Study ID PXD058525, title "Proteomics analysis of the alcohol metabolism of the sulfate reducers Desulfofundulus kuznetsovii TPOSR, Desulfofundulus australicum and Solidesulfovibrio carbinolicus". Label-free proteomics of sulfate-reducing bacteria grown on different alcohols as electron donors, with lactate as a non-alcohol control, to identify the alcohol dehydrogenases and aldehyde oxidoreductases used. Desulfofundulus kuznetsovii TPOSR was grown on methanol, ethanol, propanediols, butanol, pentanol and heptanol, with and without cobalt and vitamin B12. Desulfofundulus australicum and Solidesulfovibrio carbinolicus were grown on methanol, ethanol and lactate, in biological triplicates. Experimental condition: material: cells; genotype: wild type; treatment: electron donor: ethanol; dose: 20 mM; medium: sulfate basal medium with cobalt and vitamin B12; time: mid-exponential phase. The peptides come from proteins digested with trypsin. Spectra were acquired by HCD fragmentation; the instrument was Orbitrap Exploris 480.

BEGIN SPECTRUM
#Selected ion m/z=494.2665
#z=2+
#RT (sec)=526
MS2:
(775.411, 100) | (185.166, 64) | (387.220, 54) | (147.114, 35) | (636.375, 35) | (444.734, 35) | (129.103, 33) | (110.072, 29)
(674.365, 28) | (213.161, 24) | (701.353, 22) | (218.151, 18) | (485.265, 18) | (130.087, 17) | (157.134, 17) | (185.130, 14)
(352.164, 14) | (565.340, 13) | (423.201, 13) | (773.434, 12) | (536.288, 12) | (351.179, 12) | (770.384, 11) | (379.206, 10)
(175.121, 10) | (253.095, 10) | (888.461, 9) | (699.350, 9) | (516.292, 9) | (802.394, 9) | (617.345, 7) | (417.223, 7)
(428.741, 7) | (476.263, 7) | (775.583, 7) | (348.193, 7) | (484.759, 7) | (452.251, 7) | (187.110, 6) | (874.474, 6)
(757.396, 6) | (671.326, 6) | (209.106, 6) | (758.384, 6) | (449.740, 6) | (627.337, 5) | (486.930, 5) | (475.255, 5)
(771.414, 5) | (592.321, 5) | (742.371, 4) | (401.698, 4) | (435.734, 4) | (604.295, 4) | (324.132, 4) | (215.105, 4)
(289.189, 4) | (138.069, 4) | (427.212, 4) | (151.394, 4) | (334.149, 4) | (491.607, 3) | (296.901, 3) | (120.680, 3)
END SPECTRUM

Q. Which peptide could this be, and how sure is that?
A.
#1 VDHALYAAK - 0.90

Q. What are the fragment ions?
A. imm. H (110.072) | y1-H2O (129.103) | y1-NH3 (130.087) | y1 (147.114) | internal AL-CO (157.134) | internal AL (185.130) | a2 (187.110) | internal HA (209.106) | b2 (215.105) | y2 (218.151) | internal DH (253.095) | y3 (289.189) | internal DHA (324.132) | b3-H2O (334.149) | internal ALY (348.193) | b3 (352.164) | y7 2+ (387.220) | b4 (423.201) | y8-H2O 2+ (435.734) | y8 2+ (444.734) | y4 (452.251) | precursor-H2O 2+ (485.265) | b5 (536.288) | y5 (565.340) | y6 (636.375) | b6 (699.350) | b7 (770.384) | y7 (773.434) | y8 (888.461)

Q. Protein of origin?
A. diguanylate cyclase (C3Y92_13110, A0A4P6HLP1, Solidesulfovibrio carbinolicus), residues 281 to 289.

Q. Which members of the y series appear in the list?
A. y1, y2, y3, y4, y5, y6, y7 and y8.

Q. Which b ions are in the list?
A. b2, b3, b4, b5, b6 and b7.